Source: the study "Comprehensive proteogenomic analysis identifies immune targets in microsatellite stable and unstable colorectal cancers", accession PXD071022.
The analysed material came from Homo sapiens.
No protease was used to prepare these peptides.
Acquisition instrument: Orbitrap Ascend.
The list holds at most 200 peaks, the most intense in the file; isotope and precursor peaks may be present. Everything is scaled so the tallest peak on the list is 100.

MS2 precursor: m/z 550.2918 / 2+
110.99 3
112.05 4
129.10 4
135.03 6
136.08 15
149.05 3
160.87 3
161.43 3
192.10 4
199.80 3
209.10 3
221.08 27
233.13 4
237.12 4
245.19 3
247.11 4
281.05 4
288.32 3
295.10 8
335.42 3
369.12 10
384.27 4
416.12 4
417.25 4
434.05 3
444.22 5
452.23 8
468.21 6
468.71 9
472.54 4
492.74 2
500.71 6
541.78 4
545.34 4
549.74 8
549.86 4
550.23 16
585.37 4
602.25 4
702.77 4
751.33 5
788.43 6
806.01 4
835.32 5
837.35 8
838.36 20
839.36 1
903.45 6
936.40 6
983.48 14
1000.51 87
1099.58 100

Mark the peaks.
417.25 y3 | 452.23 y7^2+ | 541.78 prec-NH3^2+ | 545.34 y4 | 788.43 y6 | 903.45 y7 | 983.48 y8-NH3 | 1000.51 y8 | 1099.58 prec

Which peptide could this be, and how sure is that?
VPDNEKERL, probability 99%

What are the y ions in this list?
y3, y4, y6, y7 and y8.

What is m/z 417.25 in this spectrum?
That peak, m/z 417.25, is y3: the last 3 residues (ERL), charge 1+.

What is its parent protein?
General transcription factor II-I repeat domain-containing protein 2A (GTF2IRD2, Q86UP8), residues 315 to 323 (not unique: other genes encoding it, 1).

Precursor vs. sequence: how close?
The error is +1.9 ppm relative to the theoretical m/z of 550.2907.